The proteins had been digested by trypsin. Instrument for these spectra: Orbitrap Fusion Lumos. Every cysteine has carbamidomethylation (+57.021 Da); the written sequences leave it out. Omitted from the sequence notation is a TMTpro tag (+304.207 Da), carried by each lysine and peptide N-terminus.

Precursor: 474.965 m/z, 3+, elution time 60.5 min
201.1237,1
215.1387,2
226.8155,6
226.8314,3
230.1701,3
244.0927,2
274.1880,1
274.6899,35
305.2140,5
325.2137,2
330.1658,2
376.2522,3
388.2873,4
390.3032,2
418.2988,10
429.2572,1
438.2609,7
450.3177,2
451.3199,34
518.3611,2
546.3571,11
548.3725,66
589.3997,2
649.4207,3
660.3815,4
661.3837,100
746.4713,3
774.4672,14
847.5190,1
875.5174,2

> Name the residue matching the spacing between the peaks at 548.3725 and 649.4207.
Gap of 101.0482 observed, consistent with residue mass 101.0477 for threonine (T).

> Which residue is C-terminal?
That is lysine (K).

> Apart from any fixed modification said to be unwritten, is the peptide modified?
None.

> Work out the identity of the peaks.
451.3199 [y(1)+ +K] | 548.3725 [y(2)+ +P] | 274.6899 [y(2)++] | 649.4207 [y(3)+ +T] | 325.2137 [y(3)++] | 418.2988 [b(1)+ +L] | 546.3571 [b(3)+ +GA] | 661.3837 [b(4)+ +D] | 774.4672 [b(5)+ +I] | 875.5174 [b(6)+ +T] | 390.3032 [a(1)+] | 518.3611 [a(3)+] | 746.4713 [a(5)+] | 847.5190 [a(6)+] | 215.1387 [internal IT] | 244.0927 [internal GAD] | 330.1658 [internal DIT] | 305.2140 [whole tag]

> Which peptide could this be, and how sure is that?
LGADITPK (prob. 0.99)

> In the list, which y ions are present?
y1, y2 and y3.

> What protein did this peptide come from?
UDP-N-acetylglucosamine 1-carboxyvinyltransferase (murA, Q6MRK7), residues 337 to 344.